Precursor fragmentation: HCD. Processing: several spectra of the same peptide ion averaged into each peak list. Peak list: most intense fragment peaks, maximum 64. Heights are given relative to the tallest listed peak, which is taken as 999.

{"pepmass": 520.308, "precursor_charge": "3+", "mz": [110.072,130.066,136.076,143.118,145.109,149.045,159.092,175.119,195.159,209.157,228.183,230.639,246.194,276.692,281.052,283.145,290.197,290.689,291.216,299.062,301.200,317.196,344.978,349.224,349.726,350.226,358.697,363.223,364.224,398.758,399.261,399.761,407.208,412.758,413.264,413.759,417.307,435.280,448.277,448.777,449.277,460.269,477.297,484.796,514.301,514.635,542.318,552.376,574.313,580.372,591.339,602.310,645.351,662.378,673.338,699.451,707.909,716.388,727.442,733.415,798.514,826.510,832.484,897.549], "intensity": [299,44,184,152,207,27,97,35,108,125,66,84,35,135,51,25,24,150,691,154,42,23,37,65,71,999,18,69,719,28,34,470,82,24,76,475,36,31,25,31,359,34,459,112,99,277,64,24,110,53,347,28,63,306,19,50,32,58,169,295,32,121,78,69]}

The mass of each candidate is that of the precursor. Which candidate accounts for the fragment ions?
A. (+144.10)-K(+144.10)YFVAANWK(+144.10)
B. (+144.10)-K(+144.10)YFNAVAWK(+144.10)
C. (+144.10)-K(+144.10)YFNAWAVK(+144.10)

Answer: A

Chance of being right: 0.99
Matched peaks: 136.076: immonium Y, 145.109: whole tag, 159.092: immonium W, 209.157: b(1)++, 230.639: y(2)-NH3++, 290.689: b(2)++, 291.216: y(1), 358.697: y(5)-NH3++, 364.224: b(3)++, 413.759: b(4)++, 417.307: b(1), 449.277: b(5)++, 460.269: y(2)-NH3, 477.297: y(2), 484.796: b(6)++, 514.635: parent-NH3+++, 552.376: a(2), 574.313: y(3)-NH3, 580.372: b(2), 591.339: y(3), 645.351: y(4)-NH3, 662.378: y(4), 699.451: a(3), 716.388: y(5)-NH3, 727.442: b(3), 733.415: y(5), 798.514: a(4), 826.510: b(4), 832.484: y(6), 897.549: b(5)